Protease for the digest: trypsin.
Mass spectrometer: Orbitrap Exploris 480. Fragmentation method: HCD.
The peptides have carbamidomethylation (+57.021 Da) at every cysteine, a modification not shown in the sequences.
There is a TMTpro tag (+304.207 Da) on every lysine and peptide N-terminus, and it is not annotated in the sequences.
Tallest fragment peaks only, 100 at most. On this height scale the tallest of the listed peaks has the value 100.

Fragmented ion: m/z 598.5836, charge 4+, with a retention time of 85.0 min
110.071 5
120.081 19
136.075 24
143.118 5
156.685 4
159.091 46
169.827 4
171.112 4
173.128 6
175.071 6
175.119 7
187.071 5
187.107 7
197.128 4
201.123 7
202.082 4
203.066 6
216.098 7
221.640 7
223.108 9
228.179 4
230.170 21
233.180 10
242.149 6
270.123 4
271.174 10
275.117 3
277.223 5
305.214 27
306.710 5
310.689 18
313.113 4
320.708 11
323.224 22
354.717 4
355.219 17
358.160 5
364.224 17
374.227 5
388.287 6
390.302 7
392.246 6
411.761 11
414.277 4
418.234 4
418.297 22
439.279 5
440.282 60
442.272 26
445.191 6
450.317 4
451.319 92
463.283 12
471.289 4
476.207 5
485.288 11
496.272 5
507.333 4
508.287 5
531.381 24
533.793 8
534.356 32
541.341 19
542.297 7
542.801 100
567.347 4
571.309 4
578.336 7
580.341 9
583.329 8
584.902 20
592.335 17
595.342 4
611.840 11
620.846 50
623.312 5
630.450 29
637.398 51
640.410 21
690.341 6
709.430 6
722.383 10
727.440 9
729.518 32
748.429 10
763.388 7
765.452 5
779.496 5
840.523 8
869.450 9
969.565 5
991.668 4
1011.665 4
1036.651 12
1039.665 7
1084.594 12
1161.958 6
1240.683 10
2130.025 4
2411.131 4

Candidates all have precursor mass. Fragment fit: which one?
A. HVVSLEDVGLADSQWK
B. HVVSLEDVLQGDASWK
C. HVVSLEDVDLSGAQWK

Choose A, HVVSLEDVGLADSQWK. Matched b and y fragment ions: 19 for A, 16 for B and 17 for C.

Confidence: 99%
Peak labels: {"b7++": 542.80, "y1": 451.32, "y2": 637.40, "b9++": 620.85, "imm(W)": 159.09, "intact tag": 305.21, "b1": 442.27, "b3": 640.41, "b2": 541.34, "y2-NH3++": 310.69, "b4++": 364.22, "b4-H2O++": 355.22, "b8++": 592.34, "b7": 1084.59, "b3++": 320.71, "b6++": 485.29, "b9-H2O++": 611.84, "b5-H2O++": 411.76, "b9": 1240.68, "b2++": 271.17, "y3-NH3": 748.43, "b14-NH3++": 869.45, "b4": 727.44, "b5": 840.52, "b7-H2O++": 533.79, "b8-H2O++": 583.33, "int. VS": 187.11, "int. SL": 201.12, "int. SQ": 216.10, "b1++": 221.64, "int. DS-CO": 175.07, "int. GLA": 242.15, "b4-H2O": 709.43, "int. DS": 203.07, "int. SLED": 445.19, "int. SL-CO": 173.13, "int. LED": 358.16, "b6": 969.57, "int. GL-CO": 143.12, "y3": 765.45, "imm(H)": 110.07, "int. AD": 187.07, "y4-NH3++": 418.23, "int. GL": 171.11, "a1": 414.28}